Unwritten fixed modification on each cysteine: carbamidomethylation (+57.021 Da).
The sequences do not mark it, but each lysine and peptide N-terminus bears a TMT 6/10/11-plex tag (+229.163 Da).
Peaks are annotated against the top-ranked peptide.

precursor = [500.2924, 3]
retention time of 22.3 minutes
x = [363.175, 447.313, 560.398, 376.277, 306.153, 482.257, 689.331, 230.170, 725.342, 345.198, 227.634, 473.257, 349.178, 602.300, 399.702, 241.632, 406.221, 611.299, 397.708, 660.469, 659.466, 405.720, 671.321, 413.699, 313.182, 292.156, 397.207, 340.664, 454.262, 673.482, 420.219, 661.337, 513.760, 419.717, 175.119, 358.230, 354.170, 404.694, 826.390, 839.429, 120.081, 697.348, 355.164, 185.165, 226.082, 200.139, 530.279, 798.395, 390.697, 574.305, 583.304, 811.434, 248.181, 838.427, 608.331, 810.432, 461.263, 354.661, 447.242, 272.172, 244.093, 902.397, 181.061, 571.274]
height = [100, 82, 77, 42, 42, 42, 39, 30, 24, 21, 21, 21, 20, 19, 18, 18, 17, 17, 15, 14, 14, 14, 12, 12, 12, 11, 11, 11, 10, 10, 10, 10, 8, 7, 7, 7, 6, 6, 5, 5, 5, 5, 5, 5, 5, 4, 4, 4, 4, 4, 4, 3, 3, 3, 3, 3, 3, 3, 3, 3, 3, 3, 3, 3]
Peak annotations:
y1 +K: 376.277
y2 +A: 447.313
y3 +L: 560.398
y4 +L: 673.482
b1 +Q: 358.230
b2 +D: 473.257
b3 +E: 602.300
b4 +S: 689.331
b5 +H: 826.390
b5^2: 413.699
b4-H2O: 671.321
b5-H2O^2: 404.694
a3: 574.305
a4: 661.337
a5: 798.395
whole tag: 230.170
Plausible peptides:
#1 QDESHLLAK (99%)
Modifications: only the fixed ones
Molecular formula: C60[13C]8H113N15[15N]2O20
Calculated mass: 1497.8557 Da
Error: -0.2 ppm
Matched intensity: 40%
Backbone bonds with an ion: 8 of 8
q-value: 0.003
Residues whose order the peaks leave open: none
Probable co-eluting peptide: DHENIVIAK, charge 3, m/z 499.63; its peaks: b2 482.257, b3 611.299, y4 659.466, b4 725.342, b5 838.427

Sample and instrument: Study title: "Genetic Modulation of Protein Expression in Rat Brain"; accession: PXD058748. Taxonomy: Rattus norvegicus. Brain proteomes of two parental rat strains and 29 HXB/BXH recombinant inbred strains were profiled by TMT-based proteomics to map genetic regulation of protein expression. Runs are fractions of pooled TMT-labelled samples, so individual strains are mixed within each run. Experimental condition: material: whole brain. The digest was prepared with trypsin. Note that the data were acquired on Orbitrap Fusion with HCD fragmentation.